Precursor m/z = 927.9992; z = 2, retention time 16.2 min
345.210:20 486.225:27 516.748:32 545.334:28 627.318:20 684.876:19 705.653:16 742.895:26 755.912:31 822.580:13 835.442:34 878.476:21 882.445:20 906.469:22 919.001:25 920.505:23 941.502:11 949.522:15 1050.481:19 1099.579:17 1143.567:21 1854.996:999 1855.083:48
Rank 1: GEALDLLH[Carbamidomethyl]GSLFLSTPK
Probability: 20%
Other contenders: [Carbamidomethyl]-GEALDLLHGSLFLSTPK (confidence 15%)
The peaks do not settle the modification site.
Observed mass: 1853.984 Da
Labelled peaks, taking the likeliest candidate: 345.210 y3; 545.334 y5; 949.522 y9; 742.895 y13 2+; 486.225 b5; 906.469 b8; 755.912 b14 2+; 878.476 a8; 919.001 p-H2O 2+; 1854.996 p

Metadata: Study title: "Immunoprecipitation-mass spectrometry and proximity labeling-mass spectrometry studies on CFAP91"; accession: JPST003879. This sample is of Mus musculus origin. The study asks which proteins interact with or lie close to the radial spoke 3 protein CFAP91 in mouse testis and sperm. Testis lysates from wild-type mice and from Cfap91 knockout mice rescued with a CFAP91-BioID2-3xFLAG transgene were immunoprecipitated with anti-FLAG. Sperm from the same genotypes were biotin-labelled and streptavidin pull-downs were analysed by LC-MS/MS. Sample details: method: nanoLC-MS/MS, timsTOF Pro. Enzyme: trypsin.